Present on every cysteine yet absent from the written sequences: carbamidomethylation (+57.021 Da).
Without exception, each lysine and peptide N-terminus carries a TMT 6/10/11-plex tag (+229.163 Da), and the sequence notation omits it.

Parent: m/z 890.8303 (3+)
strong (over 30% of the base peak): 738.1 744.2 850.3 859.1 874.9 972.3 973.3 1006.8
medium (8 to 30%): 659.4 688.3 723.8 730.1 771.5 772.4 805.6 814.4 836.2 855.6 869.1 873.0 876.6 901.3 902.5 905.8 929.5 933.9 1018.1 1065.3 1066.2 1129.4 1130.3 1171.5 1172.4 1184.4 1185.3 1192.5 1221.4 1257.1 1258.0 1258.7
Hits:
* VSQDLEVEKPDASPTSLQLR	very strong, 99%
Modified residues: only the fixed ones
Elemental formula: C110[13C]8H198N28[15N]2O39
Theoretical neutral mass: 2669.4642 Da
Share of listed intensity explained: 53%
Species: Homo sapiens
Peak assignments: 814.4 y7 | 972.3 y9 | 1184.4 y11 | 771.5 y12^2+ | 836.2 y13^2+ | 1006.8 y16^2+ | 1171.5 y19^2+ | 659.4 b4 | 1129.4 b8 | 850.3 b11^2+ | 1192.5 b18^2+ | 744.2 b9^2+ or a5 | 901.3 y8 or b6 | 973.3 y9 isotope | 1130.3 b8 isotope | 1185.3 y11 isotope

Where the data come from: Species: Homo sapiens. Sample details: run type: fraction series; material: hiPSC-derived pancreatic endocrine cells and adult pancreatic islets (mixed in TMT pool); extract: basic pH reversed-phase peptide fraction. The proteins had been digested by trypsin. Acquisition: CID on Orbitrap Fusion. Fragment masses are of low resolution, good to about 0.5 m/z.